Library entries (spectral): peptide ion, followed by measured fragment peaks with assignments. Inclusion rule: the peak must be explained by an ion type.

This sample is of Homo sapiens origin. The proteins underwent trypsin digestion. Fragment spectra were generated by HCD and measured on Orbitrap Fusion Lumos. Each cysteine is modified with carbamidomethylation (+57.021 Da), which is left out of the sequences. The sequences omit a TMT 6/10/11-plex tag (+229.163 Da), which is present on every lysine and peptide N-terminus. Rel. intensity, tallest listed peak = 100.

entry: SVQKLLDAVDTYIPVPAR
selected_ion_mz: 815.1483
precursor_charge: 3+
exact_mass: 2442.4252
msms:
- [136.075, 17, "immonium Y"]
- [175.118, 20, "y1"]
- [230.170, 28, "tag ion"]
- [317.202, 13, "b1"]
- [326.182, 25, "y3-NH3"]
- [343.210, 12, "y3"]
- [451.296, 12, "b4++"]
- [507.839, 25, "b5++"]
- [539.330, 39, "y5"]
- [564.383, 13, "b6++"]
- [621.895, 100, "b7++"]
- [657.415, 21, "b8++"]
- [706.946, 16, "b9++"]
- [764.459, 31, "b10++"]
- [764.964, 37, "b10++ iso1"]
- [805.977, 10, "b11-H2O++"]
- [809.473, 10, "p-NH3+++"]
- [887.511, 8, "b12-H2O++"]
- [916.524, 35, "y8"]
- [953.057, 8, "b13++"]
- [1031.554, 18, "y9"]
- [1130.619, 9, "y10"]
- [1201.654, 27, "y11"]
- [1316.678, 11, "y12"]
Confidence: almost certain, 99%

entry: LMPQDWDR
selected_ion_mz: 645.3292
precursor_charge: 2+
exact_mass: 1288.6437
msms:
- [158.092, 10, "y1-NH3"]
- [159.091, 27, "immonium W"]
- [175.119, 77, "y1"]
- [201.106, 7, "MP-CO internal"]
- [226.118, 11, "PQ internal"]
- [229.101, 6, "MP internal"]
- [230.170, 100, "tag ion"]
- [273.119, 8, "y2-NH3"]
- [315.259, 26, "a1"]
- [341.146, 17, "PQD internal"]
- [343.255, 59, "b1"]
- [446.300, 9, "a2"]
- [474.295, 58, "b2"]
- [476.225, 68, "y3"]
- [642.251, 9, "PQDWD internal"]
- [699.406, 9, "b4"]
- [799.337, 7, "y6-NH3"]
- [814.432, 56, "b5"]
- [816.363, 36, "y6"]
- [947.404, 23, "y7"]
Confidence: almost certain, 99%

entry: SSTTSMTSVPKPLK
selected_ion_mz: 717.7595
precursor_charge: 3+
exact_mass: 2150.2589
msms:
- [230.169, 94, "tag ion"]
- [317.202, 13, "b1"]
- [376.276, 33, "y1"]
- [455.319, 22, "PK internal"]
- [520.865, 100, "y5++"]
- [586.412, 90, "y3"]
- [675.354, 12, "b5-H2O"]
- [693.364, 28, "b5"]
- [712.087, 12, "p-NH3+++"]
- [783.433, 17, "b11++"]
- [783.936, 27, "b11++ iso1"]
- [824.404, 22, "b6"]
- [925.451, 24, "b7"]
- [994.466, 29, "b8-H2O"]
- [1012.475, 26, "b8"]
- [1040.722, 62, "y5"]
- [1093.541, 22, "b9-H2O"]
- [1111.550, 23, "b9"]
Confidence: almost certain, 99%

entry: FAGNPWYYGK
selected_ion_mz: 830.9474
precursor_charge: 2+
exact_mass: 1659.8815
msms:
- [136.075, 10, "immonium Y"]
- [230.170, 100, "tag ion"]
- [349.244, 19, "a1"]
- [376.277, 25, "y1"]
- [377.239, 37, "b1"]
- [433.298, 38, "y2"]
- [448.276, 23, "b2"]
- [505.297, 29, "b3"]
- [591.346, 28, "a4"]
- [596.361, 53, "y3"]
- [619.339, 76, "b4"]
- [716.396, 13, "b5"]
- [759.424, 40, "y4"]
- [822.436, 19, "p-NH3++"]
- [874.482, 11, "a6"]
- [902.471, 20, "b6"]
- [945.499, 13, "y5"]
- [1037.540, 10, "a7"]
- [1042.556, 64, "y6"]
- [1065.532, 14, "b7"]
- [1156.589, 8, "y7"]
- [1228.603, 10, "b8"]
- [1284.652, 10, "y9"]
Confidence: almost certain, 99%

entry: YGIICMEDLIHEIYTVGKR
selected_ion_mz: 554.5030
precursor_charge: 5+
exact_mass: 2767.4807
msms:
- [110.071, 8, "immonium H"]
- [133.043, 13, "immonium C(cam)"]
- [136.076, 6, "immonium Y"]
- [230.170, 10, "tag ion"]
- [264.083, 10, "CM-CO internal"]
- [292.079, 6, "CM internal"]
- [376.117, 10, "MED internal"]
- [393.233, 6, "b1"]
- [444.593, 18, "y9+++"]
- [450.255, 46, "b2"]
- [533.338, 15, "y7++"]
- [535.344, 25, "a3"]
- [558.324, 8, "y12+++"]
- [563.339, 100, "b3"]
- [597.856, 38, "y8++"]
- [601.339, 15, "y13+++"]
- [645.018, 21, "y14+++"]
- [666.385, 86, "y9++"]
- [676.423, 33, "b4"]
- [698.362, 22, "y15+++"]
- [722.927, 35, "y10++"]
- [779.470, 14, "y11++"]
- [836.982, 18, "y12++"]
- [901.504, 22, "y13++"]
Confidence: almost certain, 99%